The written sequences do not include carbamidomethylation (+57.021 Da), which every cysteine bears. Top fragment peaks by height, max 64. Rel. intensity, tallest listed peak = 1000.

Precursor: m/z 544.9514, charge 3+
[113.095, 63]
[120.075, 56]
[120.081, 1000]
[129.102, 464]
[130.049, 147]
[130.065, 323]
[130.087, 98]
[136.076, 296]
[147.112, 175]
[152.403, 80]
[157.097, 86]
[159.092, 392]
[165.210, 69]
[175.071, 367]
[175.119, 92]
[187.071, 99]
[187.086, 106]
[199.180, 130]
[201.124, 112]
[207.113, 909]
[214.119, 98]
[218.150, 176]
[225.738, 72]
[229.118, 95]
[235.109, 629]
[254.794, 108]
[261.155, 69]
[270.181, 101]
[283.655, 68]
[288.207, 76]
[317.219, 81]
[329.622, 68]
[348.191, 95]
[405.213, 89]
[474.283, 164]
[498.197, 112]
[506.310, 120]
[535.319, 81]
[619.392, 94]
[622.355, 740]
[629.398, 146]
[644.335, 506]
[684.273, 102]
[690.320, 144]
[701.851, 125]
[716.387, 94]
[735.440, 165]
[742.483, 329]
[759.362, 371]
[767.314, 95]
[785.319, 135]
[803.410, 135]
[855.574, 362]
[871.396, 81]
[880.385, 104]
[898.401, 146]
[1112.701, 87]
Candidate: DSGTHWTLLSAFVAK (confident, 99%)
Mods: none
Calculated mass: 1631.8308 Da
Explained intensity: 41%
Bonds covered: 9 of 14
Source protein: PKD domain-containing protein (NEMVEDRAFT_v1g245806, A7SK47)
Residues: 230-244
Protein's organism: Nematostella vectensis
Neutral mass: 1631.832 Da
What each peak is:
120.081 imm. F
129.102 y1-H2O
130.087 y1-NH3
147.112 y1
159.092 imm. W
175.071 a2
201.124 y2-NH3
218.150 y2
317.219 y3
405.213 internal SAFV
498.197 b5
535.319 y5
622.355 y6
684.273 b6
735.440 y7
767.314 b7-H2O
785.319 b7
880.385 b8-H2O
898.401 b8

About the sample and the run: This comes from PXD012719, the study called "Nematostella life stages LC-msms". Sample source (organism): Nematostella vectensis. Digest: trypsin. MS2 spectra: HCD, acquired on Q Exactive.